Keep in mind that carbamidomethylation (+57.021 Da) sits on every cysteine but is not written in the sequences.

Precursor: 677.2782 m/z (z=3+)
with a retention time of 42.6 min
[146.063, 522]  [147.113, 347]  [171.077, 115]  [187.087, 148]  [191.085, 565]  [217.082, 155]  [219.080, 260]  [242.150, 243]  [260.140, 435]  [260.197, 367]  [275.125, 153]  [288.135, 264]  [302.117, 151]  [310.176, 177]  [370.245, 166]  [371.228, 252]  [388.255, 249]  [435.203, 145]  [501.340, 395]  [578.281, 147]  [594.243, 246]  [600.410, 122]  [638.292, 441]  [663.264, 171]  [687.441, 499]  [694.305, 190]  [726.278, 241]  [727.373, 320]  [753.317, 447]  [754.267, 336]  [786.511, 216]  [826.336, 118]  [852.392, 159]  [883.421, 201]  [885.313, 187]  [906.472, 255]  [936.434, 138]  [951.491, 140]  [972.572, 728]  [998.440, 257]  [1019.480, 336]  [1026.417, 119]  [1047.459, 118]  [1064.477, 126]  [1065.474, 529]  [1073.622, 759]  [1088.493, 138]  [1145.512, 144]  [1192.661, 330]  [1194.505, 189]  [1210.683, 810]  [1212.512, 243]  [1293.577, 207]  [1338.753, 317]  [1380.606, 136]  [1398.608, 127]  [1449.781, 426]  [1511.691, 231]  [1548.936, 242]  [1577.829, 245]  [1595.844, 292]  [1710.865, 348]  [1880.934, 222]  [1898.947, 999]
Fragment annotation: 147.11 -> y1, 310.18 -> y2, 883.42 -> y7, 998.44 -> y8, 1145.51 -> y9, 275.13 -> b2, 594.24 -> b5, 754.27 -> b6, 885.31 -> b7, 726.28 -> a6
Possible peptides: {"HHDGFCMFDTQQTDYK": "very likely, 90%"}
Mods: only the fixed ones; Chemical formula: C87H120N24O29S2; Calculated monoisotopic mass: 2028.8094 Da; Precursor error: +1.6 ppm; Intensity explained: 13%; Bond coverage: 8 of 15; Measured neutral mass: 2028.813 Da

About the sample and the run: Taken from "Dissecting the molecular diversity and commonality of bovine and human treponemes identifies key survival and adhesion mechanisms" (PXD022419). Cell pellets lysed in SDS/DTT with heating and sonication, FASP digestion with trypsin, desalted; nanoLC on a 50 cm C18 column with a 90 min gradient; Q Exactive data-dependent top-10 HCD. Sample conditions: organism: Treponema phagedenis; material: cell pellet. Protein digestion was performed with trypsin. The experiment used Q Exactive as its mass spectrometer.